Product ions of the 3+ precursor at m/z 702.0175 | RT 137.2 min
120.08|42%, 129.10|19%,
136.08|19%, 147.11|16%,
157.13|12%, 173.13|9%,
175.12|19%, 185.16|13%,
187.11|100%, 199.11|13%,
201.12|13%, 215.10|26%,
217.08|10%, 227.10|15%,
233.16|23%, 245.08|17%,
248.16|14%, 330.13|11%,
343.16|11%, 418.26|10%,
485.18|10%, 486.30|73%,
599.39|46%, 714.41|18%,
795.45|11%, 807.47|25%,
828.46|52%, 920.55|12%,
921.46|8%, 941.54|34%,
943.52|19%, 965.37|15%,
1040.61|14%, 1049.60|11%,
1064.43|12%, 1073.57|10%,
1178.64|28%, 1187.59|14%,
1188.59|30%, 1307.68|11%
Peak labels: y1 +R = 175.12 | y4 +PTL = 486.30 | y5 +I = 599.39 | y6 +D = 714.41 | y7 +N = 828.46 | y8 +I = 941.54 | y9 +V = 1040.61 | b9 = 965.37 | b10 +V = 1064.43 | a2 = 233.16 | int. PT = 199.11 | int. IND = 343.16 | imm F = 120.08
First choice: FIDDAEC(+57.02)GGVVINDIPTLR
Conf.: likely
Other candidates: FIEDADC(+57.02)GGVVINDIPTLR (long shot)
More than one sequence is compatible with the scan.

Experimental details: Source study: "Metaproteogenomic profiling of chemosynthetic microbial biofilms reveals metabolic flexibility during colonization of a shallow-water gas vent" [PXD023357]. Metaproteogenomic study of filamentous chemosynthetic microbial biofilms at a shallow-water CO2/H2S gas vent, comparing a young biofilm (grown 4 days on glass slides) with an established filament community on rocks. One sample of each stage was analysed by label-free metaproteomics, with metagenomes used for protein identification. Proteins were digested with trypsin.